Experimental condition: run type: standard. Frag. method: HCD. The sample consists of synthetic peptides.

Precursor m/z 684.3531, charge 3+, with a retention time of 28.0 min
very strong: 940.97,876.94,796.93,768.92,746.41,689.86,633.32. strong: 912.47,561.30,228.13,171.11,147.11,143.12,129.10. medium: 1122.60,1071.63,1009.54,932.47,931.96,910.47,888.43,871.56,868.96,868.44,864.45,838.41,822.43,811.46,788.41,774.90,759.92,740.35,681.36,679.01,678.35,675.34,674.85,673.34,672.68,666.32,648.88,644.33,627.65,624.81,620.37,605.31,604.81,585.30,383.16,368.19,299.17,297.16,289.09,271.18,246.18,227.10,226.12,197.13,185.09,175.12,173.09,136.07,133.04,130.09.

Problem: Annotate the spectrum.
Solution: 175.12: y1+; 644.33: y6+; 868.44: y8+; 561.30: y10++; 604.81: y11++; 633.32: y12++; 689.86: y13++; 746.41: y14++; 796.93: y15++; 876.94: y16++; 912.47: y17++; 940.97: y18++; 627.65: y18+++; 171.11: b2+; 228.13: b3+; 299.17: b4+; 673.34: b7+; 624.81: y12-NH3++; 681.36: y13-NH3++; 788.41: y15-NH3++; 931.96: y18-H2O++; 932.47: y18-NH3++; 838.41: b17-NH3++; 143.12: a2+; 271.18: a4+; 678.35: parent-H2O+++; 185.09: int SP; 289.09: int GAC(+57.02); 133.04: C(cam) immonium

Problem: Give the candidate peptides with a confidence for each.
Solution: GLGAC(+57.02)TLLGSPRHSPSTSPR, probability 0.99